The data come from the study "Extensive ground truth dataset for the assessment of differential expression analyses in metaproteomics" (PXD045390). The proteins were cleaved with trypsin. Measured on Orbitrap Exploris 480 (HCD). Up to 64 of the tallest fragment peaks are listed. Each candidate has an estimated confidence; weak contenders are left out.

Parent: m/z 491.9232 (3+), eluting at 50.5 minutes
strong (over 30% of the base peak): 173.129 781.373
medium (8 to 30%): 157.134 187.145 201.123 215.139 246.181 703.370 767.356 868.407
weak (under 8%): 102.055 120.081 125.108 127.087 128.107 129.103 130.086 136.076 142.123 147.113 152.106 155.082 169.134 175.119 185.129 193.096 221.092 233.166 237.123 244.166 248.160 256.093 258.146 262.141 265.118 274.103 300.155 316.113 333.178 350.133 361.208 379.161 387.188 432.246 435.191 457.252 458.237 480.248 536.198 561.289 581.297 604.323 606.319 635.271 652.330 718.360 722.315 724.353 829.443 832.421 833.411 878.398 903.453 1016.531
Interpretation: ALDSALAEPDSTKR [0.90]
Molecular formula: C61H104N18O24; Precursor mass error: +0.5 ppm; Bonds covered: 9 of 13; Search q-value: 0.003
Peak assignments: 157.13 a2, 703.37 y6, 185.13 b2, 903.45 y8, 832.42 y7, 1016.53 y9, 175.12 y1, 300.16 b3, 387.19 b4, 102.06 Imm-E, 606.32 y5
Apparently also in the isolation window: LTDATFADK, 2+, precursor 491.25. Ions: 147.11 y1, 215.14 b2, 262.14 y2, 333.18 y3, 480.25 y4, 581.30 y5, 652.33 y6, 767.36 y7, 868.41 y8